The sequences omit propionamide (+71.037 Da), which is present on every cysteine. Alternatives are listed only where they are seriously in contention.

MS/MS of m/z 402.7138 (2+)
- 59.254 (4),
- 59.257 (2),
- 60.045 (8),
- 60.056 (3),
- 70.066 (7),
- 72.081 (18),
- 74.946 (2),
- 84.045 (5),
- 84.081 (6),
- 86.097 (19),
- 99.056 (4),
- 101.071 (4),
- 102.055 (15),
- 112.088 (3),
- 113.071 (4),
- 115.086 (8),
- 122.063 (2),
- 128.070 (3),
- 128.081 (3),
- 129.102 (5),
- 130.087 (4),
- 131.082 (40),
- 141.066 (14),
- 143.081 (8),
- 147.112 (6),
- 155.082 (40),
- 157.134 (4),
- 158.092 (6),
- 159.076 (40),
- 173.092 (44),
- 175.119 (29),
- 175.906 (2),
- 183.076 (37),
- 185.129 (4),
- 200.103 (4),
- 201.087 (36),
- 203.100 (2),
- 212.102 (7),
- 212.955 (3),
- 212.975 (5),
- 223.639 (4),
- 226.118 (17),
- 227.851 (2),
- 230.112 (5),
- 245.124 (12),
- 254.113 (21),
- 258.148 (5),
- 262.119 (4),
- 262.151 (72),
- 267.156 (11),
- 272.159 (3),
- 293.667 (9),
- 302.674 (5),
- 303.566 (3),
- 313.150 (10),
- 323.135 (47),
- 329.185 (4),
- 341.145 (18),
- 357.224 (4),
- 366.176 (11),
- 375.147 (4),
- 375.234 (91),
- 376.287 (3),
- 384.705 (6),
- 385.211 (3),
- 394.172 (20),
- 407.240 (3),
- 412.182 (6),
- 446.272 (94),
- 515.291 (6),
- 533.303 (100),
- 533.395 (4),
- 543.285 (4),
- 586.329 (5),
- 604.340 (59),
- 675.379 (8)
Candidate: EAASAISR
How sure: very high
Modifications: none | Formula: C32H57N11O13 | Theoretical neutral mass: 803.4137 Da | Mass error: -0.8 ppm | Share of listed intensity explained: 76% | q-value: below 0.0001 | Taxon: Bos taurus | Order taken from the database: none
Explained peaks:
175.12 → y1
262.15 → y2
375.23 → y3
446.27 → y4
223.64 → y4 2+
533.30 → y5
267.16 → y5 2+
604.34 → y6
302.67 → y6 2+
675.38 → y7
201.09 → b2
158.09 → y1-NH3
245.12 → y2-NH3
357.22 → y3-H2O
515.29 → y5-H2O
258.15 → y5-H2O 2+
586.33 → y6-H2O
293.67 → y6-H2O 2+
329.19 → y7-H2O 2+
183.08 → b2-H2O
254.11 → b3-H2O
341.15 → b4-H2O
412.18 → b5-H2O
102.06 → a1
173.09 → a2
115.09 → internal AA-CO
131.08 → internal AS-CO
141.07 → internal AS-H2O
143.08 → internal AA
157.13 → internal AI-CO
159.08 → internal AS
185.13 → internal AI
212.10 → internal AAS-H2O
230.11 → internal AAS
272.16 → internal SAI
60.05 → Imm-S
84.05 → Imm-E-H2O
86.10 → Imm-L/I
112.09 → Imm-R-NH3

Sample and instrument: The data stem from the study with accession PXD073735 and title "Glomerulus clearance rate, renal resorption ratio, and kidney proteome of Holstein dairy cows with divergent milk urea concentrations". This sample is of Bos taurus origin. Sample details: strain: German Holstein; material: kidney cortex and medulla; medium: total mixed ration, 15% crude protein. Digestion enzyme: trypsin. Spectrometer: Q Exactive HF.